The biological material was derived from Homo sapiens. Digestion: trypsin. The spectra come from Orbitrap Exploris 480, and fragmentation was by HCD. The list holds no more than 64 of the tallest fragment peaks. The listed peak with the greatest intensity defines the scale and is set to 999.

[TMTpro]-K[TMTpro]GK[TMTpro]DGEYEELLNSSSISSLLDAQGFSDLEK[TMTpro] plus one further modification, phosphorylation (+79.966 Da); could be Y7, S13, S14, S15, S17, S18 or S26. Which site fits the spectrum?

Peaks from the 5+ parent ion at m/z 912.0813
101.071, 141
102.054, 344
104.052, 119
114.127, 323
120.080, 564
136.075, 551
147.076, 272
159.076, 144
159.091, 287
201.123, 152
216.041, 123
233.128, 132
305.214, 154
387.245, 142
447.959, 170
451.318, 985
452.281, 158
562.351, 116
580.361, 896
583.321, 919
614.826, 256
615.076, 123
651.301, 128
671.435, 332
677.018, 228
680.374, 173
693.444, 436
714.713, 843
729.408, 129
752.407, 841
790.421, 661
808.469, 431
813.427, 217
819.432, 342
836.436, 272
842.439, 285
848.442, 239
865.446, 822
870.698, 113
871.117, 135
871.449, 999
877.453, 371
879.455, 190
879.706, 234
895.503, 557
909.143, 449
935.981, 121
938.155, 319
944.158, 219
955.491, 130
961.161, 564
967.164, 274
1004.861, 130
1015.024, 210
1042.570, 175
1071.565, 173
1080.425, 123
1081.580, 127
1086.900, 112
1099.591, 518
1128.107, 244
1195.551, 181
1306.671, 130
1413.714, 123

The modification is placed on Y7, which gives [TMTpro]-K[TMTpro]GK[TMTpro]DGEY[Phospho]EELLNSSSISSLLDAQGFSDLEK[TMTpro]. It is Y7, and not S13, that fits b10+++ at 714.713, b11+++ at 752.407 and b12+++ at 790.421. The assignment to Y7 agrees with b10+++ at 714.713, b11+++ at 752.407 and b12+++ at 790.421, while the assignment to S14 does not. There is a fit between b10+++ at 714.713, b11+++ at 752.407 and b12+++ at 790.421 and Y7, and none between b10+++ at 714.713, b11+++ at 752.407 and b12+++ at 790.421 and S15.

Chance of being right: 99%
Annotated peaks:
y1	451.318
y2	580.361
b10+++	714.713
b11+++	752.407
b12+++	790.421
F immonium	120.080
y5	895.503
Y immonium	136.075
y7	1099.591
y3	693.444
y4	808.469
b15+++	877.453
E immonium	102.054
b13+++	819.432
b4++	671.435
b11++	1128.107
b14+++	848.442
b9+++	677.018
b17+++	944.158
b9++	1015.024
y6	1042.570
b10++	1071.565
b4+++	447.959
intact tag	305.214
internal SI	201.123
Q immonium	101.071
b15-H2O++	1306.671
y7-H2O	1081.580
Y(ph) immonium	216.041
y10	1413.714
y2-H2O	562.351
b21+++	1086.900